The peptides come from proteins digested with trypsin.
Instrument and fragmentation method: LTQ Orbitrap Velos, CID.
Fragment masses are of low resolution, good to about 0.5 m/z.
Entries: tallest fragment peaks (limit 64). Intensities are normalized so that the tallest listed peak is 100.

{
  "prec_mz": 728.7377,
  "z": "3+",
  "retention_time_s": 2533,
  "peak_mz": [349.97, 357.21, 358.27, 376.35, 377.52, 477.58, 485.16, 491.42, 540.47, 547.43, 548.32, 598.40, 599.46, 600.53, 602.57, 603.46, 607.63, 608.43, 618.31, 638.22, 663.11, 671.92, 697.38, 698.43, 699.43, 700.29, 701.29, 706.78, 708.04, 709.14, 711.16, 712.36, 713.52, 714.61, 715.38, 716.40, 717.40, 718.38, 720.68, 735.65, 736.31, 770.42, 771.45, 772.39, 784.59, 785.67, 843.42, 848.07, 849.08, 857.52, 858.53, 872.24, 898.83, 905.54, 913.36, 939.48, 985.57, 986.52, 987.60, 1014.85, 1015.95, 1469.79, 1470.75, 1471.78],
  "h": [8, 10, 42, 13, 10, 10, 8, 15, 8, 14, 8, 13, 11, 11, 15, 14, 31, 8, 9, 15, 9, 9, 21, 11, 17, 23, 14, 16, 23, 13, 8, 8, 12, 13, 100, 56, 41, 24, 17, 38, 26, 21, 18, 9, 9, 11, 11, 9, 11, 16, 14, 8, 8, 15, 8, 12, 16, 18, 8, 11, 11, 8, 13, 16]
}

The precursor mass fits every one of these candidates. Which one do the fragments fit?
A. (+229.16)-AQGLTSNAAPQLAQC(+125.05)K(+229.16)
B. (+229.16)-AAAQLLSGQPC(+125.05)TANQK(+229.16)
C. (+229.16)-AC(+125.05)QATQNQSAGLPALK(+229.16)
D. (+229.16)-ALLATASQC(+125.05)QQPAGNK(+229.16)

D, sequence (+229.16)-ALLATASQC(+125.05)QQPAGNK(+229.16). b and y ion matches: 4 for A, 2 for B, 4 for C and 14 for D.

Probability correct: 0.99
Assigned peaks: 358.27 y1-H2O or y5²⁺, 376.35 y1, 547.43 y3, 598.40 b4, 607.63 b9²⁺, 618.31 y4, 697.38 y5-H2O, 699.43 b5, 708.04 y10²⁺, 715.38 y5, 716.40 y5 isotope, 735.65 b11²⁺, 770.42 b6, 843.42 y6, 848.07 b14²⁺, 857.52 b7, 985.57 b8, 1469.79 b11